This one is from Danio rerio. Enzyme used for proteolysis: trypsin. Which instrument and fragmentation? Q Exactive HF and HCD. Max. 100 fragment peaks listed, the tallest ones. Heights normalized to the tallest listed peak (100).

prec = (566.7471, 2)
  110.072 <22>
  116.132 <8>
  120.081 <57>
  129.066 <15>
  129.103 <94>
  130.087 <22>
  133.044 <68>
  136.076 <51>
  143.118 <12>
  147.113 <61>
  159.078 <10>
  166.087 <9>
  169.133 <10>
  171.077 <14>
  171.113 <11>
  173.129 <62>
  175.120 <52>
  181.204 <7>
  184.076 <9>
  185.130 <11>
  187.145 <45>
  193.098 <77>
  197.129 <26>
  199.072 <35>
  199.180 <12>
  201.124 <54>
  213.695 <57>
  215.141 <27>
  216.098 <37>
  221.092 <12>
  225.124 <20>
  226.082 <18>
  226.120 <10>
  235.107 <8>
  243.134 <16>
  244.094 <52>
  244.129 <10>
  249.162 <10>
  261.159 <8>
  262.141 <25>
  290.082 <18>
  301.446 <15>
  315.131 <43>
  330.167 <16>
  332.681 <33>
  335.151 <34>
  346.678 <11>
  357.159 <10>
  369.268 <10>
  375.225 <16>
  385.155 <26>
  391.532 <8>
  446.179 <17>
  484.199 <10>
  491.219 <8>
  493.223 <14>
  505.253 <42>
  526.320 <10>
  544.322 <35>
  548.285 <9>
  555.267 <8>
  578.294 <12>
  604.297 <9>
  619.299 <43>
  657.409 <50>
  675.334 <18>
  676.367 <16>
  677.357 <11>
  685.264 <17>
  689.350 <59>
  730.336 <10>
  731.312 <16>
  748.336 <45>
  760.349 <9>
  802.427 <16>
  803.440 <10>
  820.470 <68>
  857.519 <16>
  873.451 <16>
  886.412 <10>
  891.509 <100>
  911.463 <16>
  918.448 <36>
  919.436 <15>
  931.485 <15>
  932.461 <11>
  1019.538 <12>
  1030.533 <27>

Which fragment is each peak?
175.120 y1; 335.151 y2; 505.253 y4; 619.299 y5; 748.336 y6; 225.124 b2; 385.155 b3; 685.264 b6; 730.336 y6-H2O; 731.312 y6-NH3; 446.179 y7-NH3++; 197.129 a2; 357.159 a3; 133.044 Imm-C(cam)

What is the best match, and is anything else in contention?
(pyro)-QLC(cam)ENGLC(cam)R - 99%

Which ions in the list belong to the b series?
b2, b3 and b6.

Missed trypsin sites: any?
No, none.

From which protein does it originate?
Fibrillin-1 (fbn1, A0AC58HW06), residues 815 to 823.